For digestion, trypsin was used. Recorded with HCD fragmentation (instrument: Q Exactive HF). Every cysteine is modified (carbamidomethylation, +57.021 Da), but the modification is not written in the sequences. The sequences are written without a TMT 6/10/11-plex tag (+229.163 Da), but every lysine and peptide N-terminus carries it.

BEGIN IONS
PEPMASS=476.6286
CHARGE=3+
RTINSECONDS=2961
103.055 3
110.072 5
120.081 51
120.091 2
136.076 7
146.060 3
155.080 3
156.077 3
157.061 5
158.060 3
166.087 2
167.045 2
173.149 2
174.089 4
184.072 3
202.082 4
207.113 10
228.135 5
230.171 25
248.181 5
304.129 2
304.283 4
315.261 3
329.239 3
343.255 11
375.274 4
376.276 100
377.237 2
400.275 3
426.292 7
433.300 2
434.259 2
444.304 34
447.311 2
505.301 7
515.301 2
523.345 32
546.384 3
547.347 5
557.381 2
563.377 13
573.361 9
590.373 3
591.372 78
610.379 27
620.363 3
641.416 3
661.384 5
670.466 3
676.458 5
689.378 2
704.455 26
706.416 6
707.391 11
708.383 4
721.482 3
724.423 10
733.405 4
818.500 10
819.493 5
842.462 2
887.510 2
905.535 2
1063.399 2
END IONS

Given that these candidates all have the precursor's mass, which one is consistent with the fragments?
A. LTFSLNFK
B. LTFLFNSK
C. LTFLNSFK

Best fit: C

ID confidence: 99%
Assigned peaks:
120.081 immonium F
174.089 internal NS-CO
184.072 internal NS-H2O
202.082 internal NS
228.135 internal LN
230.171 intact tag
315.261 a1
343.255 b1
376.276 y1
426.292 b2-H2O
444.304 b2
523.345 y2
563.377 a3
573.361 b3-H2O
591.372 b3
610.379 y3
676.458 a4
704.455 b4
706.416 y4-H2O
707.391 y4-NH3
724.423 y4
818.500 b5
819.493 y5-H2O
887.510 b6-H2O
905.535 b6